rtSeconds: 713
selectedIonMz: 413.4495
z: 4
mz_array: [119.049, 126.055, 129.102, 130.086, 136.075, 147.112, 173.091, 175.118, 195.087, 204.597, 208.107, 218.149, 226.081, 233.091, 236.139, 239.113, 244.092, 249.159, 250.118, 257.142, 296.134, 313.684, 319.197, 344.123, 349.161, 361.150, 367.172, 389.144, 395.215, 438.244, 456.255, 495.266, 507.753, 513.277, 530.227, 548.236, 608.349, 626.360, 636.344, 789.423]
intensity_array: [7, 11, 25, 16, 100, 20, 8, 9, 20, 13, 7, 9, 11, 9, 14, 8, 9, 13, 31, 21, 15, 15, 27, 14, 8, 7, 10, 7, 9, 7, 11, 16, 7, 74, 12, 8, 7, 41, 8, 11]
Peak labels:
136.075	Imm-Y
513.277	y5
626.360	y6
319.197	y3
129.102	y1-H2O
257.142	y5^2
195.087	int GH
147.112	y1
130.086	y1-NH3
495.266	y5-H2O
296.134	int GHT
313.684	y6^2
530.227	b4-H2O
789.423	y7
456.255	y4
226.081	int EN-H2O
367.172	int GHTA
218.149	y2
395.215	y7^2
244.092	int EN
548.236	b4
239.113	int HT
173.091	int TA
608.349	y6-H2O
507.753	y9-H2O^2
438.244	y4-H2O
Putative peptide: (+42.01)-M(+15.99)KETAENYLGHTAK 90%; alternatively M(+15.99)K(+42.01)ETAENYLGHTAK 10%
Modifications: acetylation on the N-terminus and oxidation on M1
Chemical formula: C70H111N19O25S
Intensity explained: 77%
Bond coverage: 8 of 13
Precursor neutral mass: 1649.769 Da
Stretches of unproven order: M1-T4, A5-N7

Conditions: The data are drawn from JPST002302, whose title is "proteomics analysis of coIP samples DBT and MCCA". Sample organism: Mus musculus. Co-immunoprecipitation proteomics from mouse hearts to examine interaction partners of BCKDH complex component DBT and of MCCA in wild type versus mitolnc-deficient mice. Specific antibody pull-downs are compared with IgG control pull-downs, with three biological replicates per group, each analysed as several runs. The sample: genotype: wild type; treatment: anti-MCCA antibody pull-down. Cleaved with trypsin. Recorded with HCD fragmentation (instrument: Q Exactive).